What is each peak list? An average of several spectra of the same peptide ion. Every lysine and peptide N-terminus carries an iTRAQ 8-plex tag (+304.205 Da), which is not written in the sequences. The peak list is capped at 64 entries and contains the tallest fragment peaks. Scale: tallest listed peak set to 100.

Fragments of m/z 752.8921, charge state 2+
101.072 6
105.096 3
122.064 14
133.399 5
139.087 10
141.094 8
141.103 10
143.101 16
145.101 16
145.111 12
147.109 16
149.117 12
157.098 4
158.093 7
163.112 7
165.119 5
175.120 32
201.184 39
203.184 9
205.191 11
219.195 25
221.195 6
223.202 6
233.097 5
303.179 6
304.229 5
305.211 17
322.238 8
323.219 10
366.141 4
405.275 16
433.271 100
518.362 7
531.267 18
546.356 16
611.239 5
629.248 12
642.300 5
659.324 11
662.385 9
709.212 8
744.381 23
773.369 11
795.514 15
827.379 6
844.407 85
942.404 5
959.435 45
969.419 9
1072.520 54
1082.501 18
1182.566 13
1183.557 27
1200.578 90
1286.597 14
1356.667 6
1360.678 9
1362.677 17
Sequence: QIDANQGGNQR
Confidence: 99%
Mods: only the fixed ones; Calculated monoisotopic mass: 1503.7697 Da
Peak assignments:
ion	m/z
b1	433.271
y8	844.407
y10	1072.520
y9	959.435
y1	175.120
prec-NH3++	744.381
y5	531.267
tag ion	305.211
a1	405.275
b2	546.356
y6	659.324
y7	773.369
y1-NH3	158.093
a2	518.362
imm Q	101.072
y8-NH3	827.379
y2	303.179
y6-NH3	642.300
y9-NH3	942.404

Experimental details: Biological source: Escherichia coli. Fragmentation type: HCD.